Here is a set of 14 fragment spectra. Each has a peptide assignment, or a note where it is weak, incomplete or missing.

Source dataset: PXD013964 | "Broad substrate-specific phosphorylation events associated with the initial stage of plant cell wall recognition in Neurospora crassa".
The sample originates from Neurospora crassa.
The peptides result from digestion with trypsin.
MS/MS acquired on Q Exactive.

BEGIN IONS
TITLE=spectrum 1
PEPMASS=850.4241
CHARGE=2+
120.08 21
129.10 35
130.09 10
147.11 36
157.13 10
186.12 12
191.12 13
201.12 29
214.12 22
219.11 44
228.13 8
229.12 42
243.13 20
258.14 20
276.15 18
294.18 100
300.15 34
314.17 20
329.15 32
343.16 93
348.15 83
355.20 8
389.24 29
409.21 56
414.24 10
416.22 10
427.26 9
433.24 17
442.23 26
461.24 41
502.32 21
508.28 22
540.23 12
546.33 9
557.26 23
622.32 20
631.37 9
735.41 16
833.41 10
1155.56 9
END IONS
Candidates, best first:
#1 ALDMLSSQAHQLQEK selected as M+1 (confidence 0.40)
#2 something else (confidence 0.60)
Fragment assignments:
* 129.10 = y1-H2O
* 130.09 = y1-NH3
* 147.11 = y1
* 157.13 = a2
* 258.14 = y2-H2O
* 276.15 = y2
* 300.15 = b3
* 1155.56 = y10

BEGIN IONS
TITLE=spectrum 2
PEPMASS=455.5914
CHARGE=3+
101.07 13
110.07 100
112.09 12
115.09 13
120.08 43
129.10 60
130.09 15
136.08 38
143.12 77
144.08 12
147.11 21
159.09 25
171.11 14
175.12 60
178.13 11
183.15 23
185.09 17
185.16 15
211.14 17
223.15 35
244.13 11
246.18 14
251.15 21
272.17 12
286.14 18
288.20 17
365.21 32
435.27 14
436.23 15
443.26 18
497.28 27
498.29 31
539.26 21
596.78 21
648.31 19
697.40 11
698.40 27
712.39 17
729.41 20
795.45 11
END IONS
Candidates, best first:
#1 HLIDGVPFGRPR selected as M+1 (confidence 0.75)
#2 something else (confidence 0.25)
Fragment assignments:
* 110.07 = immonium H
* 112.09 = immonium R-NH3
* 120.08 = immonium F
* 175.12 = y1
* 223.15 = a2
* 251.15 = b2
* 272.17 = y2
* 286.14 = int(IDG)
* 365.21 = y6(2+)
* 443.26 = y8(2+)
* 712.39 = y6-NH3
* 729.41 = y6

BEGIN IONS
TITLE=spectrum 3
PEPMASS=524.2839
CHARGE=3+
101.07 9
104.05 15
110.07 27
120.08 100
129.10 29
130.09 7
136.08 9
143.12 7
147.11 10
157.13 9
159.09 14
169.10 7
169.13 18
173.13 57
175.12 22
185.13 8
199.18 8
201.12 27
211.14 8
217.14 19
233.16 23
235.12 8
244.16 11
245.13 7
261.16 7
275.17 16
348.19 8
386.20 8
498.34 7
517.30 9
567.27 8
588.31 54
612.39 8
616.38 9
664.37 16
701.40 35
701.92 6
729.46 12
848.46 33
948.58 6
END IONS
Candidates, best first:
#1 IPHFNAQVFLE[Methyl]NK (confidence 0.35)
#2 something else (confidence 0.65)
Fragment assignments:
* 101.07 = immonium Q
* 110.07 = immonium H
* 120.08 = immonium F
* 129.10 = y1-H2O
* 130.09 = y1-NH3
* 147.11 = y1
* 211.14 = b2
* 261.16 = y2
* 386.20 = y3-H2O
* 517.30 = y4
* 567.27 = int(PHFNA)
* 664.37 = y5

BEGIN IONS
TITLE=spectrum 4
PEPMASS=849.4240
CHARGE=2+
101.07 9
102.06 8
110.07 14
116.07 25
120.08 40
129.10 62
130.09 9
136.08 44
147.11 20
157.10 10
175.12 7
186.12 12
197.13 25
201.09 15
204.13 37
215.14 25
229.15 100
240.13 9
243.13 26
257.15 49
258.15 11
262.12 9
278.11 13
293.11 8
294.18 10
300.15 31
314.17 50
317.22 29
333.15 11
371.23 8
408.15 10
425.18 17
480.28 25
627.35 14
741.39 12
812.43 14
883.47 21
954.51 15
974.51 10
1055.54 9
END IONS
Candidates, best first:
#1 IE[Methyl]GVDDTAAANFYLGK (confidence 0.65)
#2 IEGVD[Methyl]DTAAANFYLGK (confidence 0.10)
#3 IEGVDD[Methyl]TAAANFYLGK (confidence 0.10)
#4 something else (confidence 0.15)
The peaks do not settle the modification site.
Protein match: 60S ribosomal protein L33 (NCU09109, Q7S156); Protein positions: 34-49
Fragment assignments (best match):
* 120.08 = immonium F
* 129.10 = y1-H2O
* 130.09 = y1-NH3
* 136.08 = immonium Y
* 147.11 = y1
* 157.10 = int(GV)
* 186.12 = y2-H2O
* 201.09 = int(E[Methyl]G)
* 204.13 = y2
* 229.15 = a2
* 257.15 = b2
* 262.12 = int(NF)
* 300.15 = int(E[Methyl]GV)
* 314.17 = b3
* 317.22 = y3
* 333.15 = int(ANF)
* 425.18 = int(NFY)
* 480.28 = y4
* 627.35 = y5
* 741.39 = y6
* 812.43 = y7
* 883.47 = y8
* 954.51 = y9
* 1055.54 = y10

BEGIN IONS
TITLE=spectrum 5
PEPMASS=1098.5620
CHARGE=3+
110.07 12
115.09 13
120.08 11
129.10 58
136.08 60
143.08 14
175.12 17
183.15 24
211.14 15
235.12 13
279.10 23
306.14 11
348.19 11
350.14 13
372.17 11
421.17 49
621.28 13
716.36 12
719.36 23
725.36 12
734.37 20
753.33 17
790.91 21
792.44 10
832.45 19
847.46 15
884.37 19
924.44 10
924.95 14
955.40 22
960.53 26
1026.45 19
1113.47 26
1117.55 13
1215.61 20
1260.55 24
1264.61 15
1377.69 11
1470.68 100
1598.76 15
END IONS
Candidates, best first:
#1 AAYDVTLKPHHSFLIKPIFSAAMSAC[Carbamidomethyl]PYR selected as M+2 (confidence 0.99)
Protein match: Glycolipid transfer protein HET-C2 (NCU07947, Q7S937); Protein positions: 204-232
Fragment assignments:
* 110.07 = immonium H
* 115.09 = a2
* 120.08 = immonium F
* 136.08 = immonium Y
* 143.08 = b2
* 175.12 = y1
* 183.15 = int(PI-CO)
* 211.14 = int(PI)
* 279.10 = int(YD)
* 306.14 = b3
* 348.19 = int(SFL)
* 350.14 = int(AYD)
* 372.17 = int(PHH)
* 421.17 = b4
* 621.28 = b6
* 716.36 = b7-H2O
* 719.36 = int(PHHSFL)
* 725.36 = b13-H2O(2+)
* 734.37 = b7
* 753.33 = y6
* 790.91 = b14(2+)
* 847.46 = b15(2+)
* 884.37 = y7
* 955.40 = y8
* 1026.45 = y9
* 1113.47 = y10
* 1215.61 = y21(2+)
* 1260.55 = y11
* 1470.68 = y13
* 1598.76 = y14

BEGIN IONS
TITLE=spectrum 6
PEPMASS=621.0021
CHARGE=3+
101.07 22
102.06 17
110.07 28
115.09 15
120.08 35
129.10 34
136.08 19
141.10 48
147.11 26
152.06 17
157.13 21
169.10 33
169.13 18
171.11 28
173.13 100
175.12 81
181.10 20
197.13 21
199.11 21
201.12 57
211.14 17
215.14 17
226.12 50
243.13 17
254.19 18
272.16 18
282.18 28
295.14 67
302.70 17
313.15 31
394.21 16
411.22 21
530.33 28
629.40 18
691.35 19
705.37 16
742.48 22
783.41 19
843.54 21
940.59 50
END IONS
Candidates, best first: unknown

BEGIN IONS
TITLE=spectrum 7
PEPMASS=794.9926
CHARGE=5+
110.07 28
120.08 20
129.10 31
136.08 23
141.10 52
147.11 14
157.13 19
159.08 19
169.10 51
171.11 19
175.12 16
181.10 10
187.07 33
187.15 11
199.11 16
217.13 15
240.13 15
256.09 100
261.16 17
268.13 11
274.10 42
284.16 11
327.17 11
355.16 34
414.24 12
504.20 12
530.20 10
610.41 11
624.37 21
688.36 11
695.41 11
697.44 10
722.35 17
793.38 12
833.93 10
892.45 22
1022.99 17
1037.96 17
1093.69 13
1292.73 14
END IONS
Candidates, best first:
#1 DASVPAPTSSSPAPVHGNTQNAQHAGVPSILRPGS[Phospho]IENK selected as M+2 (confidence 0.25)
#2 DASVPAPTSSSPAPVHGNTQNAQHAGVPS[Phospho]ILRPGSIENK selected as M+2 (confidence 0.20)
#3 DASVPAPTSSS[Phospho]PAPVHGNTQNAQHAGVPSILRPGSIENK selected as M+2 (confidence 0.10)
#4 something else (confidence 0.45)
The peaks do not settle the modification site.
Fragment assignments (best match):
* 110.07 = immonium H
* 129.10 = y1-H2O
* 147.11 = y1
* 159.08 = a2
* 187.07 = b2
* 256.09 = b3-H2O
* 261.16 = y2
* 274.10 = b3
* 284.16 = int(SVP)
* 355.16 = b4-H2O
* 1292.73 = y12-H3PO4

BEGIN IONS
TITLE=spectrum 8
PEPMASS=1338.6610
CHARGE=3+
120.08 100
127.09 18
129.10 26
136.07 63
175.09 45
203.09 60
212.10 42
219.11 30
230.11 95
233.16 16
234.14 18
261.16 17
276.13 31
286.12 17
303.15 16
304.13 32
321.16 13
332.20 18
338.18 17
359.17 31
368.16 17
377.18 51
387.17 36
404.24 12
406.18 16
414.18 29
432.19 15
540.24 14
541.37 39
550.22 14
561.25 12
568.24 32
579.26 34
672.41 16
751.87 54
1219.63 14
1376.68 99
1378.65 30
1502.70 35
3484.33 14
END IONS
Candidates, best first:
#1 AMTQFPSPQFDLALHLLSPSQSNPGPNSSSELTEAVSK selected as M+1 (confidence 0.50)
#2 AMTQFPSPQFDLALHLLSPSQSN[Deamidated]PGPNSSSELTEAVSK (confidence 0.05)
#3 something else (confidence 0.45)
A deamidated peptide is hard to tell from a heavier isotope of the unmodified one.
Fragment assignments (best match):
* 120.08 = immonium F
* 129.10 = y1-H2O
* 175.09 = a2
* 203.09 = b2
* 234.14 = y2
* 276.13 = a3
* 286.12 = b3-H2O
* 304.13 = b3
* 359.17 = int(TQF-H2O)
* 377.18 = int(TQF)
* 404.24 = y4
* 414.18 = b4-H2O
* 432.19 = b4
* 540.24 = int(PGPNSS)
* 561.25 = b5-H2O
* 579.26 = b5
* 751.87 = y15(2+)

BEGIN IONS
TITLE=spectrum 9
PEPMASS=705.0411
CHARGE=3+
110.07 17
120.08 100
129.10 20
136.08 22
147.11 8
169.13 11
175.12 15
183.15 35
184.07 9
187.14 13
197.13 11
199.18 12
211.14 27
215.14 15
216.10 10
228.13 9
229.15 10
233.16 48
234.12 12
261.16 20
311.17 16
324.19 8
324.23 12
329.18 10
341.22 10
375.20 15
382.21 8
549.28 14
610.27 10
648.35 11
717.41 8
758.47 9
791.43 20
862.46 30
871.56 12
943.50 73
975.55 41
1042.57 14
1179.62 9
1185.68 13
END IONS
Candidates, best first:
#1 FLNFPVNTHVPEVC[Carbamidomethyl]ILGR selected as M+1 (confidence 0.85)
#2 something else (confidence 0.15)
Protein match: GTP binding protein (NCU04081, Q7RWM8); Protein positions: 185-202
Fragment assignments:
* 110.07 = immonium H
* 120.08 = immonium F
* 169.13 = int(PV-CO)
* 175.12 = y1
* 197.13 = int(PV)
* 216.10 = int(NT)
* 228.13 = int(LN)
* 233.16 = a2
* 261.16 = b2
* 311.17 = int(PVN)
* 375.20 = b3
* 549.28 = int(PVNTH)
* 648.35 = int(PVNTHV)
* 717.41 = y6
* 943.50 = y8
* 1042.57 = y9
* 1179.62 = y10

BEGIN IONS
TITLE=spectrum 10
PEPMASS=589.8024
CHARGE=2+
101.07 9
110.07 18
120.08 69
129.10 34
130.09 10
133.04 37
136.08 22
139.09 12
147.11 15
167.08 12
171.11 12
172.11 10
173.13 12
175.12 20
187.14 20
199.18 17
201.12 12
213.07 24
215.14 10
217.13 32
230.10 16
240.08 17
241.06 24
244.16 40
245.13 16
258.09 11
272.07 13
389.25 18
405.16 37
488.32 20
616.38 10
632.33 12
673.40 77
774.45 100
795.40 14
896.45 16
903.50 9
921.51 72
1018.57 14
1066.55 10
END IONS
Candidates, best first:
#1 C[Carbamidomethyl]PFTGQVSIR[Methyl] (confidence 0.65)
#2 something else (confidence 0.35)
Fragment assignments:
* 101.07 = immonium Q
* 120.08 = immonium F
* 133.04 = a1
* 172.11 = y1-NH3
* 173.13 = int(SI-CO)
* 201.12 = int(SI)
* 217.13 = int(PF-CO)
* 230.10 = a2
* 240.08 = b2-H2O
* 245.13 = int(PF)
* 258.09 = b2
* 389.25 = y3
* 405.16 = b3
* 488.32 = y4
* 616.38 = y5
* 673.40 = y6
* 774.45 = y7
* 903.50 = y8-H2O
* 921.51 = y8
* 1018.57 = y9

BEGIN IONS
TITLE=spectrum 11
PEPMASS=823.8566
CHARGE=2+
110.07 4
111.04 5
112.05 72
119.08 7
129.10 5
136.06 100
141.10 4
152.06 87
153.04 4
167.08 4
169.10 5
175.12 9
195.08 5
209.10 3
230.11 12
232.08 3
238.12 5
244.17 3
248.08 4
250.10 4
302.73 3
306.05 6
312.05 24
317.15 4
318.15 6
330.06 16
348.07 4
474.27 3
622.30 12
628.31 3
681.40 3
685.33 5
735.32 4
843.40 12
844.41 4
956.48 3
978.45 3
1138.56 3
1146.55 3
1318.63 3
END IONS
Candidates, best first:
#1 TQSSSTIGTGPATDS[Phospho]R selected as M+1 (confidence 0.60)
#2 TQSSSTIGTGPAT[Phospho]DSR selected as M+1 (confidence 0.30)
The peaks do not settle the modification site.
Protein match: SET-4 (set-4, Q7RZ84); Protein positions: 498-513
Fragment assignments (best match):
* 175.12 = y1
* 230.11 = b2
* 317.15 = b3
* 628.31 = y6-H3PO4
* 685.33 = y7-H3PO4
* 843.40 = y9-H3PO4
* 956.48 = y10-H3PO4
* 1318.63 = y14-H3PO4

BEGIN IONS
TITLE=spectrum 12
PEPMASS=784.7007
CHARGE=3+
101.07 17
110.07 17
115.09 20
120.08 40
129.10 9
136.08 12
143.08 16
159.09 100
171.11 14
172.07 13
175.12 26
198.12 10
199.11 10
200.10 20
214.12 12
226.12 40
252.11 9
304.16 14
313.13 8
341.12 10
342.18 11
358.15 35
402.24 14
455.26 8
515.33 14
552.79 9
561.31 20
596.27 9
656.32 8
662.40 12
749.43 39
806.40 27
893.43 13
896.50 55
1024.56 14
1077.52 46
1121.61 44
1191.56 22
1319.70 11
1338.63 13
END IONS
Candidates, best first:
#1 NGWFTGVNHFNPSSPLYEER selected as M+1 (confidence 0.95)
Protein match: Delta-12 fatty acid desaturase (ods, Q7S463); Protein positions: 279-298
Fragment assignments:
* 110.07 = immonium H
* 120.08 = immonium F
* 136.08 = immonium Y
* 159.09 = immonium W
* 172.07 = b2
* 175.12 = y1
* 214.12 = int(VN)
* 252.11 = int(NH)
* 304.16 = y2
* 341.12 = b3-NH3
* 358.15 = b3
* 596.27 = y4
* 806.40 = y6
* 893.43 = y7
* 1077.52 = y9
* 1191.56 = y10
* 1338.63 = y11

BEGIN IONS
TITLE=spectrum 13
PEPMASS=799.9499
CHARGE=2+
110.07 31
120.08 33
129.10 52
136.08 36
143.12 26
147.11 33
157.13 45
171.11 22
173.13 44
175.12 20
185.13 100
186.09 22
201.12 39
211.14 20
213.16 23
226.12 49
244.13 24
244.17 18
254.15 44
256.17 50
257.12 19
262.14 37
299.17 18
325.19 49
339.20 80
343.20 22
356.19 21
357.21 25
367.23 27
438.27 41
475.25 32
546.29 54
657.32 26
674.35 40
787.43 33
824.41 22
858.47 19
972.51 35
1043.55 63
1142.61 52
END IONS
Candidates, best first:
#1 LAATVVANAIQANVDK selected as M+1 (confidence 0.99)
Protein match: dynamin GTPase (NCU01255, F5HC00); Protein positions: 636-651
Fragment assignments:
* 129.10 = y1-H2O
* 143.12 = int(VA-CO)
* 147.11 = y1
* 157.13 = a2
* 171.11 = int(VA)
* 173.13 = int(TV-CO)
* 185.13 = b2
* 186.09 = int(AN)
* 201.12 = int(TV)
* 244.13 = y2-H2O
* 256.17 = b3
* 257.12 = int(ANA)
* 262.14 = y2
* 299.17 = int(NAI)
* 339.20 = b4-H2O
* 343.20 = y3-H2O
* 356.19 = int(VANA)
* 357.21 = b4
* 438.27 = b5-H2O
* 475.25 = y4
* 546.29 = y5
* 657.32 = y6-NH3
* 674.35 = y6
* 787.43 = y7
* 858.47 = y8
* 972.51 = y9
* 1043.55 = y10
* 1142.61 = y11

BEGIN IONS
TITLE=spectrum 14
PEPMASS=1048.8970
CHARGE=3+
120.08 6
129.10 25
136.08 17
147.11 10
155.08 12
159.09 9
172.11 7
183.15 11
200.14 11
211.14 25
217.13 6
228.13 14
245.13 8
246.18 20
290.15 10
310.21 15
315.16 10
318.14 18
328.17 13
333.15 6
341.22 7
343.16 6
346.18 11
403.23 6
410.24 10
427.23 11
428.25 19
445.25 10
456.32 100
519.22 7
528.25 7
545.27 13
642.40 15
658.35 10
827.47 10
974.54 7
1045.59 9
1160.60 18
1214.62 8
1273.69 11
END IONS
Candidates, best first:
#1 EGKLPFTVVN[Deamidated]GAPGYINLLDAFNAWPLVK (confidence 0.75)
#2 something else (confidence 0.25)
Fragment assignments:
* 120.08 = immonium F
* 129.10 = y1-H2O
* 136.08 = immonium Y
* 147.11 = y1
* 155.08 = int(PG)
* 159.09 = immonium W
* 183.15 = int(LP-CO)
* 200.14 = int(IN-CO)
* 211.14 = int(LP)
* 217.13 = int(PF-CO)
* 228.13 = int(IN)
* 245.13 = int(PF)
* 246.18 = y2
* 310.21 = int(PLV)
* 315.16 = b3
* 318.14 = int(PGY)
* 328.17 = int(PFT-H2O)
* 333.15 = int(AFN)
* 341.22 = int(INL)
* 343.16 = int(VN[Deamidated]GA)
* 346.18 = int(PFT)
* 410.24 = b4-H2O
* 428.25 = b4
* 456.32 = y4
* 545.27 = int(PGYIN)
* 642.40 = y5
* 658.35 = int(PGYINL)
* 827.47 = y7
* 974.54 = y8
* 1045.59 = y9
* 1160.60 = y10
* 1214.62 = b12
* 1273.69 = y11